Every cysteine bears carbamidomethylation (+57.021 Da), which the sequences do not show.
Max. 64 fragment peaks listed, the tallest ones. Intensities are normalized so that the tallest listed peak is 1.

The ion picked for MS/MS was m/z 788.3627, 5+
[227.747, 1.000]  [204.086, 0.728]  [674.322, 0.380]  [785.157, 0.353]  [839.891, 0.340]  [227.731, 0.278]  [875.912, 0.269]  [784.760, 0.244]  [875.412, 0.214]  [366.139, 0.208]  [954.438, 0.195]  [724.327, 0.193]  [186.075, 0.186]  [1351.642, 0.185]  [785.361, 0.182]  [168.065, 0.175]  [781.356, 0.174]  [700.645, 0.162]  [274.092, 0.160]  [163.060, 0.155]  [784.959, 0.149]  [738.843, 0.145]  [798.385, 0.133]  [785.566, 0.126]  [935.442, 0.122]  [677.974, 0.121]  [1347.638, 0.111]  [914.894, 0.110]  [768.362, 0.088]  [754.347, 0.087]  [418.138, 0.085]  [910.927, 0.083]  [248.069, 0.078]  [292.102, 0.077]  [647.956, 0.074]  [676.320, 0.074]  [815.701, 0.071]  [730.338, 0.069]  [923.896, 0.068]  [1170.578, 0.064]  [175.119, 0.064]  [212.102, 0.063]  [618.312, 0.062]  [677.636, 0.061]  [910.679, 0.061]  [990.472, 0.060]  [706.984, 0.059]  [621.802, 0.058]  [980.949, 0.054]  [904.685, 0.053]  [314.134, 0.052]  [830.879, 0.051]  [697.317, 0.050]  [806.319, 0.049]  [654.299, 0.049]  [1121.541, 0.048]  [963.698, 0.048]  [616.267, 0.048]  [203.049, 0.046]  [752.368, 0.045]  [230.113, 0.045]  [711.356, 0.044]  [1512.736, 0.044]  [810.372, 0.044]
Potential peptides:
- CSSTPDNLSQTHSGSSLSLASAATTEPESVHSGGTPSHR 90%
Modifications: only the fixed ones
Formula: C158H253N51O65S
Precursor error: -0.2 ppm
Bond coverage: 13 of 38
Order not shown by the fragments: C1-S2, S3-S18, L19-A20, P27-E28, S29-V30, G33-H38
Assigned peaks:
175.12 y1
212.10 ASA-H2O internal
230.11 ASA internal
248.07 b2
314.13 TPD internal
418.14 b4-H2O
674.32 y13++
711.36 y7
738.84 y14++
781.36 y8-NH3
784.76 p-H2O^5
784.96 p-NH3^5
785.16 p-NH3^5 isotope
785.36 p-NH3^5 2nd isotope
785.57 p-NH3^5 3rd isotope
798.39 y8
830.88 y16-H2O++
839.89 y16++
875.41 y17++
875.91 y17++ isotope
910.93 y18++
914.89 b18-H2O++
923.90 b18++
935.44 y9
954.44 y19++
980.95 y20-H2O++
1121.54 y11
1347.64 y13

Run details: Enzyme: trypsin. Fragmented using HCD.